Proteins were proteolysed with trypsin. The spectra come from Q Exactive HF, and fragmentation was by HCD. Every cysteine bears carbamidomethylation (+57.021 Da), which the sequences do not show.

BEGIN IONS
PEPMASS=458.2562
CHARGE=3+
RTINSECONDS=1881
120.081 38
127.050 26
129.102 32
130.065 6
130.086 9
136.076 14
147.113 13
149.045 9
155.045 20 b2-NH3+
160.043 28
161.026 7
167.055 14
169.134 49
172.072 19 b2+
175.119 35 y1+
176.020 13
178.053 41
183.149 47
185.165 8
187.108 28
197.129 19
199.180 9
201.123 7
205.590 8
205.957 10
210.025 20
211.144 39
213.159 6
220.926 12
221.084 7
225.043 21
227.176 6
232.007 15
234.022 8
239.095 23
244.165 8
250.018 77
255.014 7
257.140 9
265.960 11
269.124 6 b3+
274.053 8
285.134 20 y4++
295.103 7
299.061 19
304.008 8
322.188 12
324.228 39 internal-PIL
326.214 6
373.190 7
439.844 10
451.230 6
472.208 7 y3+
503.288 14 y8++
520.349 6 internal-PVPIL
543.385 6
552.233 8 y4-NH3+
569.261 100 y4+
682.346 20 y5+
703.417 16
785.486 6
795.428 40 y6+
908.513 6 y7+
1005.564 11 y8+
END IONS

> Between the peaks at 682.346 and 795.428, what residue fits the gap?
A residue mass of 113.084, that of leucine or isoleucine (L/I), matches the observed gap of 113.082.

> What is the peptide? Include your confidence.
* GNPVPILIPCHR (confident)